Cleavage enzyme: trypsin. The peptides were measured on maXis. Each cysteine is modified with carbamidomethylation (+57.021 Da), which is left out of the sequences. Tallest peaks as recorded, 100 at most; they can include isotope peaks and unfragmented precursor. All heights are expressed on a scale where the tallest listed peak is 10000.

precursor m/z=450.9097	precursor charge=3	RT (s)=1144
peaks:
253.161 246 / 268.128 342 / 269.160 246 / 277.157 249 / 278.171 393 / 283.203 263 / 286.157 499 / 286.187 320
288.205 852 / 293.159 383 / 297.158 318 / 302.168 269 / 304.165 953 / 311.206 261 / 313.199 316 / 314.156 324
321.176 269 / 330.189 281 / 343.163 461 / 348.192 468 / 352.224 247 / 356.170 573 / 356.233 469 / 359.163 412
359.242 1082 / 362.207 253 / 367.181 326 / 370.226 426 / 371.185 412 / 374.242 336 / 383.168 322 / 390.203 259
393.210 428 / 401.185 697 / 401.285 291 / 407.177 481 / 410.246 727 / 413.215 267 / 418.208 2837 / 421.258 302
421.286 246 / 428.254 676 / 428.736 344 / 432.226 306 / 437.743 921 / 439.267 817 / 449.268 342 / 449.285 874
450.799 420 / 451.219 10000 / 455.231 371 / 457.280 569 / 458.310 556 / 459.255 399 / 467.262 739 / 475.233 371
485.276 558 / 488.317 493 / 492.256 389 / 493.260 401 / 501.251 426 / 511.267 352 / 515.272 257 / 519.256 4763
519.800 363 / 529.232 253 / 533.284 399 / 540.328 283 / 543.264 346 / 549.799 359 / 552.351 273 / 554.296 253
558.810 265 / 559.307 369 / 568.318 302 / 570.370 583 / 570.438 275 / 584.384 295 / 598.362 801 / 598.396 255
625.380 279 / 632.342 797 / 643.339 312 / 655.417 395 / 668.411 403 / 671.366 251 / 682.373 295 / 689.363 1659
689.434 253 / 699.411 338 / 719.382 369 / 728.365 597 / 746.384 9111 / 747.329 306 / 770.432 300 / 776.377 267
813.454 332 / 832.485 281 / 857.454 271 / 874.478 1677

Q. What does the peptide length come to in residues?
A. 12 residues.

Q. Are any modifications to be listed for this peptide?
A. No, nothing to report.

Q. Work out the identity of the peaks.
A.
- 304.17: y2
- 418.21: y3
- 519.26: y4
- 632.34: y5
- 689.36: y6
- 746.38: y7
- 874.48: y8
- 437.74: y8++
- 558.81: y10++
- 348.19: b3
- 719.38: b7
- 467.26: b9++
- 286.16: y2-H2O
- 401.19: y3-NH3
- 501.25: y4-H2O
- 728.37: y7-H2O
- 857.45: y8-NH3
- 428.74: y8-H2O++
- 493.26: y9-H2O++
- 549.80: y10-H2O++
- 330.19: b3-H2O
- 515.27: b10-H2O++
- 356.23: internal KGGL
- 390.20: internal FLE
- 428.25: internal LEKG
- 559.31: y10++ isotope

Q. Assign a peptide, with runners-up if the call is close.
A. SFLEKGGLTNER
Confidence: 99%

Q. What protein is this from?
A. ATP synthase subunit alpha (LOC123424371, A0A8I6W963), residues 482 to 493; it is shared, with other genes numbering 1.

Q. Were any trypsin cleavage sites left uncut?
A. Cleavage did not occur after K5; the total is 1.

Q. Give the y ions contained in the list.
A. y2, y3, y4, y5, y6, y7, y8 and y10.

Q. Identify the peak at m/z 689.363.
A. m/z 689.363 corresponds to y6, i.e. the last 6 residues (GLTNER), charge 1+.